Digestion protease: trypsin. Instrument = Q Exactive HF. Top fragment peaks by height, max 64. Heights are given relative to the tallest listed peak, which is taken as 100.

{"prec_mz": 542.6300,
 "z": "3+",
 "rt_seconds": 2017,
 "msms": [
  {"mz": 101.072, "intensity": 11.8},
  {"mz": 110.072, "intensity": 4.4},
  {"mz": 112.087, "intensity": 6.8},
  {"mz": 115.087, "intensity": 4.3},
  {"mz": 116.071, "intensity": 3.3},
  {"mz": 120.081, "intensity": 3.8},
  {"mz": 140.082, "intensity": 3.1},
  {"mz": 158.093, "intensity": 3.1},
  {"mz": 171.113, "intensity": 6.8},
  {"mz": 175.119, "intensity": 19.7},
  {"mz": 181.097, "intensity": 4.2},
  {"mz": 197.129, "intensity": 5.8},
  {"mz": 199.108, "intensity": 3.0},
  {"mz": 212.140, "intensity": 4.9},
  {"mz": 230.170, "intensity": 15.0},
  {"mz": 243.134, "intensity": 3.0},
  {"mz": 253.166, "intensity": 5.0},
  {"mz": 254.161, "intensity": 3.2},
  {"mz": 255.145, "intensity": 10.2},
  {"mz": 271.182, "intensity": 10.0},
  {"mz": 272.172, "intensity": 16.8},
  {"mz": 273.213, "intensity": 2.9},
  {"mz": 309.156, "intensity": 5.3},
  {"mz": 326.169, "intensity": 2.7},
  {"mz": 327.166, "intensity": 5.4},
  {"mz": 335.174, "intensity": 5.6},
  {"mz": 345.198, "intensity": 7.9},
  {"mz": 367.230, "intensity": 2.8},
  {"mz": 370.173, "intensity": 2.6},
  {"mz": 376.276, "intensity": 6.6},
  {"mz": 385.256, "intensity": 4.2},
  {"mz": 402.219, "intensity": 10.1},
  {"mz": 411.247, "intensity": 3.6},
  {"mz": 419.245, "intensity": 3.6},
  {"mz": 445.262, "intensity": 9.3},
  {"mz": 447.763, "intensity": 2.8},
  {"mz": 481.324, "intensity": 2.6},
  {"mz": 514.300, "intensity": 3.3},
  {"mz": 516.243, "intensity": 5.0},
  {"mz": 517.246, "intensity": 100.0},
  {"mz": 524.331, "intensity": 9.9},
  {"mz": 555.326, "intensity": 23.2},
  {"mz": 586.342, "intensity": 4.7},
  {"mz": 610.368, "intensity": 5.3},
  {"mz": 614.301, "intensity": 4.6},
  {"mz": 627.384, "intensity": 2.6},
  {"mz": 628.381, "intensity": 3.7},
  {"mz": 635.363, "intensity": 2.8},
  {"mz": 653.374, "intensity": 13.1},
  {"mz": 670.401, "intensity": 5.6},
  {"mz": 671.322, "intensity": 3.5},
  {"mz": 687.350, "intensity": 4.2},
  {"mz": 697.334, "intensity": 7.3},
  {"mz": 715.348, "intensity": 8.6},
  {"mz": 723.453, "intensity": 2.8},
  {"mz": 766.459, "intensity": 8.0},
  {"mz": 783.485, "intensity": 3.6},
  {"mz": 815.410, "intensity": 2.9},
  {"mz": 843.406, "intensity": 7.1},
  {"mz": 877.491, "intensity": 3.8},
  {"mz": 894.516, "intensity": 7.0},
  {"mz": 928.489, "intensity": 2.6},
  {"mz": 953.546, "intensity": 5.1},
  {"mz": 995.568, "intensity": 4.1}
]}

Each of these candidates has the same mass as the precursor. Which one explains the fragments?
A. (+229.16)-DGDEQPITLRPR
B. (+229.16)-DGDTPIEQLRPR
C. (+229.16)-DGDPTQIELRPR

Candidate C. How many b and y ions match? 7 for A, 8 for B and 12 for C.

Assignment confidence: 0.90
Peaks accounted for:
101.07	imm Q
112.09	imm R-NH3
158.09	y1-NH3
171.11	internal PT-CO
175.12	y1
181.10	internal PT-H2O
199.11	internal PT
230.17	tag ion
243.13	internal IE
254.16	y2-H2O
255.15	y2-NH3
271.18	y4 2+
272.17	y2
309.16	internal PTQ-H2O
327.17	internal PTQ
345.20	b1
402.22	b2
411.25	y3-NH3
447.76	y7-NH3 2+
517.25	b3
524.33	y4-NH3
555.33	y9 2+
614.30	b4
653.37	y5-NH3
670.40	y5
687.35	a5
697.33	b5-H2O
715.35	b5
766.46	y6-NH3
783.49	y6
815.41	a6
843.41	b6
894.52	y7-NH3
995.57	y8-NH3